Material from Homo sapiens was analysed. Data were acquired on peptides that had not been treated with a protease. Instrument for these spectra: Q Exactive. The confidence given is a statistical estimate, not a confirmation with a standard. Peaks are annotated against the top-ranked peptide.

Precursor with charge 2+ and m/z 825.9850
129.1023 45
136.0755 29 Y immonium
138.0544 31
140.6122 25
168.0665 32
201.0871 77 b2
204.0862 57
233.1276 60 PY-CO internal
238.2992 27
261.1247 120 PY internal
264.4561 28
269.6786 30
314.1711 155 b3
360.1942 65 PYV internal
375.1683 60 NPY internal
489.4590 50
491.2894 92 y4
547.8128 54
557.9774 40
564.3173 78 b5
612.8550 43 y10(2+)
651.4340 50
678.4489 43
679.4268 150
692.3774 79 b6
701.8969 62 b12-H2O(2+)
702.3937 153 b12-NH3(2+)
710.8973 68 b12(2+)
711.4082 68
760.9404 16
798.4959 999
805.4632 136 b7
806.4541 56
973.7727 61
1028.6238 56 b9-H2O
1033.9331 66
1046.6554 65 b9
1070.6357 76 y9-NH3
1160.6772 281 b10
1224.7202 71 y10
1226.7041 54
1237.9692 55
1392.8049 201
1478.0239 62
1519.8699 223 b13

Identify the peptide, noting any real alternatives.
* EALIHQLKINPYVL (99%)

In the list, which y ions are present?
y4 and y10.

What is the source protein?
Leucyl-cystinyl aminopeptidase (LNPEP, Q9UIQ6), residues 710 to 723.

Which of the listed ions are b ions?
b2, b3, b5, b6, b7, b9, b10, b12 and b13.

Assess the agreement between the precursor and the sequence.
Theoretical m/z = 825.9825, thus error = +3.0 ppm.